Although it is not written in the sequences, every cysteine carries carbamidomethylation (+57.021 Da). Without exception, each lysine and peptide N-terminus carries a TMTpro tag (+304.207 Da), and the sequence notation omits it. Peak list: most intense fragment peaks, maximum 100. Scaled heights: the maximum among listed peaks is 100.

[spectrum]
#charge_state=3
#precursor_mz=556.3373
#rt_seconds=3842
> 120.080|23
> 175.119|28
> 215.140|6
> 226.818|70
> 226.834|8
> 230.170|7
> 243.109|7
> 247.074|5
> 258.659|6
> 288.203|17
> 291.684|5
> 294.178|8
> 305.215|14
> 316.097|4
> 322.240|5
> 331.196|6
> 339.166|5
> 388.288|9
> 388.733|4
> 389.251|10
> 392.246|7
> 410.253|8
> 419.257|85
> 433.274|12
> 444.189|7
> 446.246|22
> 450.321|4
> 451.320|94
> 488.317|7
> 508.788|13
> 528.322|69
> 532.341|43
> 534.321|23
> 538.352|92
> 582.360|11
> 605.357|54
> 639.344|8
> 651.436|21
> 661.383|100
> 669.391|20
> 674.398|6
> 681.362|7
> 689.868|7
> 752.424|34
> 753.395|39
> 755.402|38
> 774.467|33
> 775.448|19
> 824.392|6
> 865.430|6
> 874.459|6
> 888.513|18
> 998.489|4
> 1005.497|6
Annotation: 451.320 y1+ +K, 538.352 y2+ +S, 651.436 y3+ +L, 419.257 b1+ +N, 532.341 b2+ +I, 661.383 b3+ +E, 774.467 b4+ +L, 888.513 b5+ +N, 243.109 int. NQ, 305.215 intact tag
Plausible peptides:
1. NIELNQLSK 99%
Mods: only the fixed ones
Elemental formula: C61[13C]14H129N15[15N]4O22
Calculated mass: 1665.9911 Da
Backbone bonds with an ion: 8 of 8
Protein match: EcxA zinc-binding domain-containing protein (Bd1841, Q6MM07)
Order not shown by the fragments: none
Likely also present: SLRDDTWVTLR (3+), giving 175.119 y1+, 288.203 y2+, 389.251 y3+, 488.317 y4+, 674.398 y5+, 775.448 y6+, 1005.497 y8+

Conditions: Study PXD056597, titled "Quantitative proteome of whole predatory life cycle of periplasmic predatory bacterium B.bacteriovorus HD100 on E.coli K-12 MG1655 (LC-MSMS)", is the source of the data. The sample originates from Bdellovibrio bacteriovorus HD100. The sample: strain: HD100 and K-12 MG1655; material: cell pellet; genotype: wild type; medium: Ca/HEPES buffer. Protease: trypsin. MS instrument: Orbitrap Fusion Lumos.